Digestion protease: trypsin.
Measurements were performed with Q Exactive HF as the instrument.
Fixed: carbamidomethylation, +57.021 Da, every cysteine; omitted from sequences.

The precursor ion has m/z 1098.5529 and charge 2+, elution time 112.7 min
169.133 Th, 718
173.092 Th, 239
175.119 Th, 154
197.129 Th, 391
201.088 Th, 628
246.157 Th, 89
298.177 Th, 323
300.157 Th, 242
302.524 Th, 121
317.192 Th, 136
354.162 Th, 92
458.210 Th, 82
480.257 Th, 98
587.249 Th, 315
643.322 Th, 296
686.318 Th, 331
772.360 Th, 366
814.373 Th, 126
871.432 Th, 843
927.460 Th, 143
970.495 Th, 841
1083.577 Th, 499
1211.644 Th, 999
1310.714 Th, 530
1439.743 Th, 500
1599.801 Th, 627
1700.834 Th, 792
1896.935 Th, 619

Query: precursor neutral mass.
The neutral mass is 2195.091 Da, from (m/z − 1.00728) × 2.

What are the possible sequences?
AEVPVTCEVQLVVEYYAAR [99%]

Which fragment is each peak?
169.133: internal-VP-CO
173.092: a2
175.119: y1
197.129: internal-VP
201.088: b2
246.157: y2
298.177: internal-PVT
300.157: b3
317.192: y3
458.210: internal-PVTC
480.257: y4
587.249: internal-PVTCE
643.322: y5
686.318: internal-PVTCEV
772.360: y6
871.432: y7
970.495: y8
1083.577: y9
1211.644: y10
1310.714: y11
1439.743: y12
1599.801: y13
1700.834: y14
1896.935: y16

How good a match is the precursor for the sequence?
The deviation from the calculated m/z of 1098.5539 is -0.9 ppm.

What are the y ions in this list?
y1, y2, y3, y4, y5, y6, y7, y8, y9, y10, y11, y12, y13, y14 and y16.

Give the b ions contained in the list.
b2 and b3.

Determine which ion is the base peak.
The ion y10 gives the peak at m/z 1211.644; it corresponds to the last 10 residues (QLVVEYYAAR), charge 1+.